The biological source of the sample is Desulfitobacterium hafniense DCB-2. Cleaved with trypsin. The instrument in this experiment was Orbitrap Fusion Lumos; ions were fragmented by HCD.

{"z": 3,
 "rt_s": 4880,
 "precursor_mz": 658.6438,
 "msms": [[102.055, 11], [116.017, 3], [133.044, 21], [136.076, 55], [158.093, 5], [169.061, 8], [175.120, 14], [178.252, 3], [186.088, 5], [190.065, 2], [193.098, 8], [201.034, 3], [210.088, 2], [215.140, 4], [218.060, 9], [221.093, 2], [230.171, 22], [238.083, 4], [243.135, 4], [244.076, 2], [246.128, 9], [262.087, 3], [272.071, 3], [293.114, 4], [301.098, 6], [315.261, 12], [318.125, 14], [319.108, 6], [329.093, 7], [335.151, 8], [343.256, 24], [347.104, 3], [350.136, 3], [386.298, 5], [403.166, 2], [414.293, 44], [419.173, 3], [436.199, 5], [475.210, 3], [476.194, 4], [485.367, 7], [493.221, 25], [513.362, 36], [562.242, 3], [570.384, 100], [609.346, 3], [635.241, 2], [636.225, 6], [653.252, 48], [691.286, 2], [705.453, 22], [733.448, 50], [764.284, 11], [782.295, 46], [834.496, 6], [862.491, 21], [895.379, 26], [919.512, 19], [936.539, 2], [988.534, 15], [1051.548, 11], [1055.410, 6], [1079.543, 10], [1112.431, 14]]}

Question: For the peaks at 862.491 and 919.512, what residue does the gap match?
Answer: Here the gap is 57.021, a match for glycine (G) with its residue mass of 57.021.

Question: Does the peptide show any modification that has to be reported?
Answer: Modified: yes (a TMT 6/10/11-plex tag on the N-terminus, carbamidomethylation on C8, carbamidomethylation on C11 and carbamidomethylation on C14).

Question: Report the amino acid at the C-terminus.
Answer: Arginine (R).

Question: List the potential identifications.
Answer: {"[+229.1629]-IAVGYEGC[+57.0215]LEC[+57.0215]GTC[+57.0215]R": "99%"}

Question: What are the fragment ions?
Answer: 102.055: Imm-E, 133.044: Imm-C(cam), 136.076: Imm-Y, 158.093: y1-NH3, 175.120: y1, 190.065: int. GC[+57.0215]-CO, 193.098: int. GY-CO, 210.088: y3-NH3^2+, 215.140: int. LE-CO, 218.060: int. GC[+57.0215], 221.093: int. GY, 230.171: cleaved tag, 243.135: int. LE, 244.076: int. TC[+57.0215]-H2O, 262.087: int. TC[+57.0215], 293.114: int. YE, 301.098: int. C[+57.0215]GT-H2O, 315.261: a1, 318.125: y2-NH3, 319.108: int. C[+57.0215]GT, 329.093: int. EGC[+57.0215]-H2O, 335.151: y2, 343.256: b1, 347.104: int. EGC[+57.0215], 350.136: int. GYE, 386.298: a2, 403.166: int. C[+57.0215]LE, 414.293: b2, 419.173: y3-NH3, 436.199: y3, 475.210: y4-H2O, 476.194: y4-NH3, 485.367: a3, 493.221: y4, 513.362: b3, 570.384: b4, 635.241: y5-H2O, 636.225: y5-NH3, 653.252: y5, 705.453: a5, 733.448: b5, 764.284: y6-H2O, 782.295: y6, 834.496: a6, 862.491: b6, 895.379: y7, 919.512: b7, 1051.548: a8, 1055.410: y8, 1079.543: b8, 1112.431: y9